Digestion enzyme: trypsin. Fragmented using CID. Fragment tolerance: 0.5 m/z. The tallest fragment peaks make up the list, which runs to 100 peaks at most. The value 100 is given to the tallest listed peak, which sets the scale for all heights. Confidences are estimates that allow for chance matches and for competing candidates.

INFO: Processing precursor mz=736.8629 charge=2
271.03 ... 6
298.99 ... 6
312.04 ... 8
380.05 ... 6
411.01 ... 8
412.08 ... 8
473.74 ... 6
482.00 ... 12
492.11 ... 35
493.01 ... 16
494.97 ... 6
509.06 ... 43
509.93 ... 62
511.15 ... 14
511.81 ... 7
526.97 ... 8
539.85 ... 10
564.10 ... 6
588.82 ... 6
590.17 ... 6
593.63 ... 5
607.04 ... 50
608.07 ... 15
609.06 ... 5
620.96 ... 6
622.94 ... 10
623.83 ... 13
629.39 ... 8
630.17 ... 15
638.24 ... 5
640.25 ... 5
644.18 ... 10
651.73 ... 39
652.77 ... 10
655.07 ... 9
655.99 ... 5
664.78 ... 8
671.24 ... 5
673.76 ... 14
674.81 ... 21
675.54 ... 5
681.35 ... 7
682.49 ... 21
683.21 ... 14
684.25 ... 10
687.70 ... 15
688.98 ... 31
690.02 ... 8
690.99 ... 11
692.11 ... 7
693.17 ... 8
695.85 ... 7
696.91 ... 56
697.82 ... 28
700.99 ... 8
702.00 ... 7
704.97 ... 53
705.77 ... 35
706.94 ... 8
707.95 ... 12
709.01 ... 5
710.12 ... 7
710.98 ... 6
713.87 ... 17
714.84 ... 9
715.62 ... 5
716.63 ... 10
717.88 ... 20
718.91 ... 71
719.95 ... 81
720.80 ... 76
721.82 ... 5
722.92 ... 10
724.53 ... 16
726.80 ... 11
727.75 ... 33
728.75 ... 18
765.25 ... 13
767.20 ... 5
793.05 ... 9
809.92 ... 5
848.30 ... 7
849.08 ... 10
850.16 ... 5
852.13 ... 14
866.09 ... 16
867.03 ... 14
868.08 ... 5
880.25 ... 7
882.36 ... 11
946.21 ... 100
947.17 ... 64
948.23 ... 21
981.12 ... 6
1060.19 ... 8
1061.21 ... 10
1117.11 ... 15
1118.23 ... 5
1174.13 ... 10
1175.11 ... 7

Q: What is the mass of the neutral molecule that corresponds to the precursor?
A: Subtract 1.00728 from the m/z and multiply the result by 2: 1471.711 Da.

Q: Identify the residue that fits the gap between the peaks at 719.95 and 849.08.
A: Between the peaks lies a gap of 129.13, matching glutamate (E), for which the residue mass is 129.04.

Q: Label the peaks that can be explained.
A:
607.04	y6
719.95	y7 +I
849.08	y8 +E
946.21	y9 +P
1060.19	y10 +N
651.73	y14²⁺
298.99	b4
526.97	b7 +GGN
866.09	b10 +PEI
590.17	y6-NH3
509.06	b7-H2O
509.93	b7-NH3
848.30	b10-H2O
727.75	p-H2O²⁺
608.07	y6+i
850.16	y8+i
947.17	y9+i

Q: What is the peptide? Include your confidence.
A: GLGAGGNPEIGM(+15.99)NAAK (99%)

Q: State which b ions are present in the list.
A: b4, b7 and b10.

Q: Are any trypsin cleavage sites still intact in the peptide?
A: Missed sites: 0.

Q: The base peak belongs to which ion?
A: Peak m/z 946.21 -> y9: the last 9 residues (PEIGMNAAK), charge 1+.